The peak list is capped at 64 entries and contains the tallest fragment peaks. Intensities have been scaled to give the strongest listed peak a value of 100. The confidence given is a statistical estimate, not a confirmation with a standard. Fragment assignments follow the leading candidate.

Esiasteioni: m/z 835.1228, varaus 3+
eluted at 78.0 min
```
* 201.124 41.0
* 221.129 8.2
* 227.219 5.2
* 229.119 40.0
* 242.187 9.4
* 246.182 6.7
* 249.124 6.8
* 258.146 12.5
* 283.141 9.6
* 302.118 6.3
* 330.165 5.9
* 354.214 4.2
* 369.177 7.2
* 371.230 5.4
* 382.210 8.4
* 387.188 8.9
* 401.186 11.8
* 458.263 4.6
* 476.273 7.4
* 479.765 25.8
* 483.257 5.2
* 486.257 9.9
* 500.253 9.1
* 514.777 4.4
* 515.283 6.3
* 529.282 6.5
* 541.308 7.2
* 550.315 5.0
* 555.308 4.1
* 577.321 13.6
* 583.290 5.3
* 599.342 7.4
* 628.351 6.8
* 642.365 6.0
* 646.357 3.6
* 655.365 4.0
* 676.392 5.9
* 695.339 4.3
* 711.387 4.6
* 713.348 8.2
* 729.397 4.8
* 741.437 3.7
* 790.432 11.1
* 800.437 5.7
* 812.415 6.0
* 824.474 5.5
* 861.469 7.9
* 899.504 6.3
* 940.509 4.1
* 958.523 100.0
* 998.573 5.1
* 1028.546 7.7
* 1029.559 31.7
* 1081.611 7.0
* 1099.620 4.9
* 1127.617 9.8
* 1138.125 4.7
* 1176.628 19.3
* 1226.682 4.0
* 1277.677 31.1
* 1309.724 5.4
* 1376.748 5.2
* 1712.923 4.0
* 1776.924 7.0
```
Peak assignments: 201.124 -> a2 | 221.129 -> int. TF-CO | 229.119 -> b2 | 242.187 -> int. LK | 246.182 -> y2 | 249.124 -> int. TF | 258.146 -> int. TGV | 283.141 -> int. PAN | 302.118 -> int. PGM[Oxidation] | 330.165 -> b3 | 369.177 -> b4-H2O | 371.230 -> int. TGVL | 382.210 -> int. PANV | 387.188 -> b4 | 401.186 -> int. PGM[Oxidation]V | 458.263 -> y4-H2O | 476.273 -> y4 | 479.765 -> y9 2+ | 483.257 -> int. PANVT | 486.257 -> b5 | 500.253 -> int. PGM[Oxidation]VV | 514.777 -> b10 2+ | 515.283 -> y10 2+ | 555.308 -> b11-H2O 2+ | 577.321 -> y5 | 599.342 -> b6 | 655.365 -> b13-H2O 2+ | 676.392 -> y6 | 729.397 -> b14-NH3 2+ | 790.432 -> y7 | 861.469 -> y8 | 940.509 -> y9-H2O | 958.523 -> y9 | 1028.546 -> b10 | 1029.559 -> y10 | 1099.620 -> a11 | 1127.617 -> b11 | 1138.125 -> y22 2+ | 1176.628 -> y11 | 1226.682 -> b12 | 1277.677 -> y12 | 1309.724 -> b13-H2O | 1376.748 -> y13 | 1712.923 -> y17-CH4SO | 1776.924 -> y17
Suggested sequence: VETGVLKPGM[Oxidation]VVTFAPANVTTEVK
Estimated confidence: 0.98
Other candidates: none
Mods: oxidation on M10
Elemental formula: C112H187N27O35S
Precursor mass error: +2.5 ppm
Bond coverage: 18 of 23
Species: Danio rerio

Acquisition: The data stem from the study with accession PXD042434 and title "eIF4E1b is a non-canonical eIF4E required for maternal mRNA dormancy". The biological material was derived from Danio rerio. The sample was digested using trypsin. Precursor fragmentation: HCD.